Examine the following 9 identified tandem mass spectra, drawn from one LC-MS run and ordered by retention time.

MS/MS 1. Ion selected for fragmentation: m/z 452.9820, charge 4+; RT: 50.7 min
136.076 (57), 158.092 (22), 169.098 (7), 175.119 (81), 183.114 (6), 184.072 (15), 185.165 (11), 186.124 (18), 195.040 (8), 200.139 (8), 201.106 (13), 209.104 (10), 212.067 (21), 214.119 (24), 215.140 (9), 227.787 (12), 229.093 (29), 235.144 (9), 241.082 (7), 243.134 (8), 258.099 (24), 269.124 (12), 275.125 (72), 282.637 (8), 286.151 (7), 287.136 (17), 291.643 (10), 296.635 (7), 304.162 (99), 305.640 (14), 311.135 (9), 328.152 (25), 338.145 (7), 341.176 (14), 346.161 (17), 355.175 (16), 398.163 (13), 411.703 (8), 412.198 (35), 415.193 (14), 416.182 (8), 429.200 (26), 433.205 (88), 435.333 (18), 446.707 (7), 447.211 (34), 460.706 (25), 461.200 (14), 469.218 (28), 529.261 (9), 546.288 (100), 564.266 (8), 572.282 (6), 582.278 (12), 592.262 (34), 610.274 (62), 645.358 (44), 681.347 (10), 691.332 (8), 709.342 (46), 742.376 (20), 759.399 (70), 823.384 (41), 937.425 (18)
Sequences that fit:
1. HHATYVNNLNVLEER, probability 0.99
What each peak is: 136.076 (imm(Y)) | 158.092 (y1-NH3) | 175.119 (y1) | 186.124 (internal VN-CO) | 209.104 (internal HA) | 214.119 (internal VN) | 215.140 (internal LE-CO) | 229.093 (internal NN) | 243.134 (internal LE) | 275.125 (b2) | 286.151 (y2-H2O) | 287.136 (y2-NH3) | 296.635 (b5-H2O(2+)) | 304.162 (y2) | 305.640 (b5(2+)) | 328.152 (b3-H2O) | 346.161 (b3) | 355.175 (b6(2+)) | 412.198 (b7(2+)) | 415.193 (y3-H2O) | 416.182 (y3-NH3) | 429.200 (b4-H2O) | 433.205 (y3) | 447.211 (b4) | 460.706 (b8-NH3(2+)) | 469.218 (b8(2+)) | 529.261 (y4-NH3) | 546.288 (y4) | 582.278 (a5) | 592.262 (b5-H2O) | 610.274 (b5) | 645.358 (y5) | 681.347 (a6) | 691.332 (b6-H2O) | 709.342 (b6) | 742.376 (y6-NH3) | 759.399 (y6) | 823.384 (b7) | 937.425 (b8)

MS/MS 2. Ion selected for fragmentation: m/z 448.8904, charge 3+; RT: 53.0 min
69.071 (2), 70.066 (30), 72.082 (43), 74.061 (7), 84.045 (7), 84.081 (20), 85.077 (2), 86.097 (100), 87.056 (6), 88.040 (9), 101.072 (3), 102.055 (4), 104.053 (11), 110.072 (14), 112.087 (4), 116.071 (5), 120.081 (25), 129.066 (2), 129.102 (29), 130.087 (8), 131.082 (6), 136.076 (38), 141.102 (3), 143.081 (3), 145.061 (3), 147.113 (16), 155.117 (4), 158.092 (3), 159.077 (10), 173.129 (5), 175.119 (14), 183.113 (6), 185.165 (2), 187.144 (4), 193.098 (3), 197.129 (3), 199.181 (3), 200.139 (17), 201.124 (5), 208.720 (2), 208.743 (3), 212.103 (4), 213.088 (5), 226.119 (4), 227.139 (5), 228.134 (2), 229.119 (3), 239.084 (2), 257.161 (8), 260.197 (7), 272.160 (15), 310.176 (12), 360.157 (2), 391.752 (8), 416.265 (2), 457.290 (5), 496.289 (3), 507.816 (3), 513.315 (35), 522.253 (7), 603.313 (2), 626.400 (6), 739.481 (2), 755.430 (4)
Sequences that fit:
1. LFSRDGFPDYK, probability 0.90
What each peak is: 70.066 (imm(P)) | 74.061 (y1(2+)) | 84.081 (imm(K-NH3)) | 86.097 (imm(L/I)) | 88.040 (imm(D)) | 112.087 (imm(R-NH3)) | 120.081 (imm(F)) | 129.102 (y1-H2O) | 130.087 (y1-NH3) | 136.076 (imm(Y)) | 147.113 (y1) | 310.176 (y2) | 360.157 (internal FPD) | 522.253 (y4)
Apparently also in the isolation window: SALLPAGLR, charge 2, m/z 449.28; its peaks: 159.077 (b2) | 175.119 (y1) | 272.160 (b3) | 416.265 (y4) | 513.315 (y5) | 626.400 (y6) | 739.481 (y7)

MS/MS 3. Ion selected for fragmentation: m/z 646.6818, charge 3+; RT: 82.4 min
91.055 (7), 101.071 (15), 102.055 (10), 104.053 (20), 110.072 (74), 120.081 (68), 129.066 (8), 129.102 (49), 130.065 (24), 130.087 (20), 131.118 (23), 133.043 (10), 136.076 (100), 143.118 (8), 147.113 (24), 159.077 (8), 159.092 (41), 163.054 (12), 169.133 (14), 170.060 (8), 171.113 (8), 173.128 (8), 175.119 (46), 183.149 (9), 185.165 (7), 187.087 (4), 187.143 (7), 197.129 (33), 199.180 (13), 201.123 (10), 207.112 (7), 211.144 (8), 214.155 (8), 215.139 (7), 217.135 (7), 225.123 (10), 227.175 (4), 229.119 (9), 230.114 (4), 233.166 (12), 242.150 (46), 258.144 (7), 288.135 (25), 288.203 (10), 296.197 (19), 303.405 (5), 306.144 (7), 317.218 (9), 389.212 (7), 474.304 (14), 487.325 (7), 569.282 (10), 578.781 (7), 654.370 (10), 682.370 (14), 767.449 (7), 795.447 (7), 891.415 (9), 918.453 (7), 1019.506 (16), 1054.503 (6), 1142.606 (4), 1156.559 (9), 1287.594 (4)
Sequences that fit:
1. IQLPVVMHTEAEDVSLR at M+1, probability 0.90
What each peak is: 101.071 (imm(Q)) | 102.055 (imm(E)) | 104.053 (imm(M)) | 110.072 (imm(H)) | 175.119 (y1) | 214.155 (a2) | 225.123 (b2-NH3) | 242.150 (b2) | 288.203 (y2) | 296.197 (internal PVV) | 474.304 (y4) | 578.781 (y10(2+)) | 918.453 (y8) | 1019.506 (y9) | 1156.559 (y10) | 1287.594 (y11)

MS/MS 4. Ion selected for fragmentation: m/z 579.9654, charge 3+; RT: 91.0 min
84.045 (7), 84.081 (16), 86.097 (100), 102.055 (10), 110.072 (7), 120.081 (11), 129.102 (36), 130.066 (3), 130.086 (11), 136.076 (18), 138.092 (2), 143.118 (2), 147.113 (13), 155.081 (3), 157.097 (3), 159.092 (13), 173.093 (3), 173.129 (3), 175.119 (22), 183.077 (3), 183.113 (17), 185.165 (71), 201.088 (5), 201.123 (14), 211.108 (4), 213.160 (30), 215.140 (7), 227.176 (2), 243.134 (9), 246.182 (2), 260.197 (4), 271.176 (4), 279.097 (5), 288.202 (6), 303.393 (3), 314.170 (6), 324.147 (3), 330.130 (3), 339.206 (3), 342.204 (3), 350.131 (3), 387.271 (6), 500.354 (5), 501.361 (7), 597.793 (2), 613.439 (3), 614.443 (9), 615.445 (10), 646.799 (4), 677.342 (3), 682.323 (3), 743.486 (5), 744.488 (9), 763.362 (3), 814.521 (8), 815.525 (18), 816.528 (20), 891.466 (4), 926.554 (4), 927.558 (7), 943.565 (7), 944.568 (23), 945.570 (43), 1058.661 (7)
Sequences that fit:
1. EVGVYDALKDDSWLK, probability 0.90
What each peak is: 84.045 (imm(E-H2O)) | 84.081 (imm(K-NH3)) | 86.097 (imm(L/I)) | 102.055 (a1) | 129.102 (y1-H2O) | 130.086 (y1-NH3) | 136.076 (imm(Y)) | 147.113 (y1) | 159.092 (imm(W)) | 201.123 (a2) | 211.108 (b2-H2O) | 260.197 (y2) | 646.799 (b12(2+)) | 677.342 (y11(2+)) | 763.362 (y6) | 891.466 (y7)

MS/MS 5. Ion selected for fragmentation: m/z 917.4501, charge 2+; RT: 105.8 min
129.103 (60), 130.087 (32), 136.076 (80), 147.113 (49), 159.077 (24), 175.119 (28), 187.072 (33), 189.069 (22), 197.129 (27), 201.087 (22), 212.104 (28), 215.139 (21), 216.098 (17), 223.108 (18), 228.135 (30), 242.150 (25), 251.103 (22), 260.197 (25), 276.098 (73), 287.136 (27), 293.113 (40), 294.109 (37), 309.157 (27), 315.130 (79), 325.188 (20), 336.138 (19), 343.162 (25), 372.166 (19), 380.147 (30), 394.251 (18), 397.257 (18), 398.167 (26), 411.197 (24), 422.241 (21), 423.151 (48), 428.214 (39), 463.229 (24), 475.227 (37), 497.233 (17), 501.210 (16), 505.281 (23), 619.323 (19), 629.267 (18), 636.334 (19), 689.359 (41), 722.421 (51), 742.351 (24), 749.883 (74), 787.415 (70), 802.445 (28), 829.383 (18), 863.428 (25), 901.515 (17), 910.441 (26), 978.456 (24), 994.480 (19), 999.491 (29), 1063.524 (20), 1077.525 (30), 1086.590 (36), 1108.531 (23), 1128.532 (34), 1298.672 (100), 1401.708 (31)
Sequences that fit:
1. MGFPPNIVDSAAENMIK, probability 0.99
What each peak is: 129.103 (y1-H2O) | 130.087 (y1-NH3) | 147.113 (y1) | 189.069 (b2) | 260.197 (y2) | 336.138 (b3) | 505.281 (y4) | 749.883 (y14(2+)) | 863.428 (y8) | 978.456 (y9) | 1077.525 (y10) | 1401.708 (y13)
Apparently also in the isolation window: DAQLITVDEKLDITTLTGVPVEHIK, charge 3, m/z 916.84; its peaks: 187.072 (b2) | 315.130 (b3) | 397.257 (y3) | 428.214 (b4) | 722.421 (y6)

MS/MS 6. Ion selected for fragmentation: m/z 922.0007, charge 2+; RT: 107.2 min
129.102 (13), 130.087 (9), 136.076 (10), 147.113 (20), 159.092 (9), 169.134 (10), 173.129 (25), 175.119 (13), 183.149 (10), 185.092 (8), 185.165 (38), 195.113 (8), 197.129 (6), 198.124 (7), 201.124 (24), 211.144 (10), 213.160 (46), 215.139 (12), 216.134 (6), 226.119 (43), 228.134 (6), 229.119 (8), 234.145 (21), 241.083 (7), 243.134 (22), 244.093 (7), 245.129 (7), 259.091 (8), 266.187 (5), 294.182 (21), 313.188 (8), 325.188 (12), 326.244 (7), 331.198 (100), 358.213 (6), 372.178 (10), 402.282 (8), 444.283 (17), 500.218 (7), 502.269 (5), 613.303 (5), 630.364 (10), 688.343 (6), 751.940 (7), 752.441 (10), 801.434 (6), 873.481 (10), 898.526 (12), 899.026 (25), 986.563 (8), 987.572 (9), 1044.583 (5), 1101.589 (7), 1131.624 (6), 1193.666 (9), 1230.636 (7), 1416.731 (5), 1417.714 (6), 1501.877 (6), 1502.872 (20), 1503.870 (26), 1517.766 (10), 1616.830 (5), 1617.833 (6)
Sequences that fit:
1. LVIEEQSGPFIWIPSK, probability 0.99
What each peak is: 129.102 (y1-H2O) | 130.087 (y1-NH3) | 147.113 (y1) | 159.092 (imm(W)) | 185.165 (a2) | 213.160 (b2) | 216.134 (y2-H2O) | 234.145 (y2) | 313.188 (y3-H2O) | 326.244 (b3) | 331.198 (y3) | 358.213 (internal PFI) | 372.178 (internal IEE) | 444.283 (y4) | 630.364 (y5) | 873.481 (y7-NH3) | 987.572 (y8) | 1044.583 (y9) | 1131.624 (y10) | 1517.766 (y13)

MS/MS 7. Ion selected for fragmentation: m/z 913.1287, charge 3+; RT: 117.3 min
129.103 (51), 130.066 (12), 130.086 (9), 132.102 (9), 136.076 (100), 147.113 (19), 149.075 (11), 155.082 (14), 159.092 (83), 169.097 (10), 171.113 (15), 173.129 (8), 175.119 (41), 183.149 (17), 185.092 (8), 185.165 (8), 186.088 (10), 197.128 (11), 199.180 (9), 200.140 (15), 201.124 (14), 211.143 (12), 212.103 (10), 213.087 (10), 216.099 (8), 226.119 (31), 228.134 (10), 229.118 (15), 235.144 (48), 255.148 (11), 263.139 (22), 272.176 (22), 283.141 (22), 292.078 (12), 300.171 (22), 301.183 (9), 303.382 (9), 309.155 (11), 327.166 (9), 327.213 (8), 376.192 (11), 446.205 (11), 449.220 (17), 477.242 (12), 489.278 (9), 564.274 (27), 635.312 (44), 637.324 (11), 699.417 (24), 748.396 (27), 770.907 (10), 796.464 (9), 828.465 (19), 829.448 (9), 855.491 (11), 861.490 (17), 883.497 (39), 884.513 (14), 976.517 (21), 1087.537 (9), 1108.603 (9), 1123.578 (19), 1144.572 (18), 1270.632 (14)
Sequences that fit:
1. VARPSLTASPQTEEFFDLIASSQSR, probability 0.99
What each peak is: 171.113 (b2) | 175.119 (y1) | 309.155 (y6-H2O(2+)) | 327.166 (internal PQT) | 327.213 (b3) | 477.242 (y4) | 564.274 (y5) | 635.312 (y6) | 748.396 (y7) | 796.464 (b8) | 861.490 (y8) | 883.497 (b9) | 976.517 (y9) | 1108.603 (b11) | 1123.578 (y10) | 1270.632 (y11)

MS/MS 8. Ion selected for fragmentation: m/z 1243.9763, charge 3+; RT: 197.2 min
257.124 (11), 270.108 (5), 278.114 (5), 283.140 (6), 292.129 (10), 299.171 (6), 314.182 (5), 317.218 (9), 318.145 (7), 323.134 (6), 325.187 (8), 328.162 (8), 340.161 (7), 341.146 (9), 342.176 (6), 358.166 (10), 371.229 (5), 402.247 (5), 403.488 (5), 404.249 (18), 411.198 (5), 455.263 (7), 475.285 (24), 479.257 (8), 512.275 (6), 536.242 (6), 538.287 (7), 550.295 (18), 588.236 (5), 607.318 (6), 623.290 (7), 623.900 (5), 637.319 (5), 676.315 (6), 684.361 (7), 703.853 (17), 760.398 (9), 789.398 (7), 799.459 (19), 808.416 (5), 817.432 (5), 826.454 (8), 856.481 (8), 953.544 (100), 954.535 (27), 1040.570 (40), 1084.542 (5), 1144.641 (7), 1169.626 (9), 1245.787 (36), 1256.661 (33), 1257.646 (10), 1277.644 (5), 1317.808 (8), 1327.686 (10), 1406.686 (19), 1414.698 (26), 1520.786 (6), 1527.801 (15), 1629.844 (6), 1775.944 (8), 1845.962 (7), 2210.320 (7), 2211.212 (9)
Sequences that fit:
1. TVYQMALNKLDEILAAAQQTISASESPGPGGLASLGK, probability 0.90
What each peak is: 257.124 (internal QQ) | 292.129 (internal YQ) | 299.171 (internal ALN) | 317.218 (y3) | 325.187 (internal PGGL) | 328.162 (internal AQQ) | 342.176 (internal AAAQ) | 404.249 (y4) | 475.285 (y5) | 479.257 (internal PGPGGL) | 512.275 (y12-NH3(2+)) | 623.290 (b5) | 676.315 (b6-H2O) | 703.853 (b12(2+)) | 760.398 (b13(2+)) | 789.398 (b7-H2O) | 799.459 (y9) | 808.416 (b14-NH3(2+)) | 856.481 (y10) | 953.544 (y11) | 1040.570 (y12) | 1144.641 (b10-H2O) | 1169.626 (y13) | 1256.661 (y14) | 1277.644 (b11) | 1327.686 (y15) | 1406.686 (b12) | 1414.698 (y16) | 1527.801 (y17) | 1845.962 (b17)

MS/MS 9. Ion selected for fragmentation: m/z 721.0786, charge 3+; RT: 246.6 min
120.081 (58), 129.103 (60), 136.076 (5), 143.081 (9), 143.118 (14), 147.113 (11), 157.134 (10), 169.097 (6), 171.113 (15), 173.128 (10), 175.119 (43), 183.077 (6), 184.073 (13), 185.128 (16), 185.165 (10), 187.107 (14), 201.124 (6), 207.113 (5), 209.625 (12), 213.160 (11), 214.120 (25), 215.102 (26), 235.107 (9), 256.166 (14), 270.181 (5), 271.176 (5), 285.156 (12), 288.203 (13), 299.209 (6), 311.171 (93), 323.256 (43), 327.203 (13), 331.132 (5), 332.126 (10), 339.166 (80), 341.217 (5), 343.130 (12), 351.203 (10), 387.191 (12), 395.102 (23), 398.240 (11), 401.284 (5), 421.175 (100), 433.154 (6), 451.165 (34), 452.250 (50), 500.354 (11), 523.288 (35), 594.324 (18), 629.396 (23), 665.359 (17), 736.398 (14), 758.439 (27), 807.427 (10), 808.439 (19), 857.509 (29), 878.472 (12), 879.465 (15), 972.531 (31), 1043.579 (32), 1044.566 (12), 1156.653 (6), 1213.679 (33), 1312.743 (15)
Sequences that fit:
1. (pyro)-QAGVLAAAALVGLADVEEVLLR, probability 0.99
What each peak is: 175.119 (y1) | 183.077 (b2) | 214.120 (internal AAA) | 256.166 (internal LAA) | 270.181 (internal GVL) | 271.176 (y2-NH3) | 285.156 (internal AAAA) | 288.203 (y2) | 311.171 (a4) | 327.203 (internal LAAA) | 339.166 (b4) | 341.217 (internal AGVL) | 401.284 (y3) | 452.250 (b5) | 500.354 (y4) | 523.288 (b6) | 594.324 (b7) | 629.396 (y5) | 665.359 (b8) | 736.398 (b9) | 758.439 (y6) | 857.509 (y7) | 972.531 (y8) | 1043.579 (y9) | 1156.653 (y10) | 1213.679 (y11) | 1312.743 (y12)

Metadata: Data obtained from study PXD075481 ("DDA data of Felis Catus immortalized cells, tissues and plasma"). The sample originates from Felis catus. Proteins were proteolysed with trypsin. MS2 spectra: HCD, acquired on Q Exactive HF.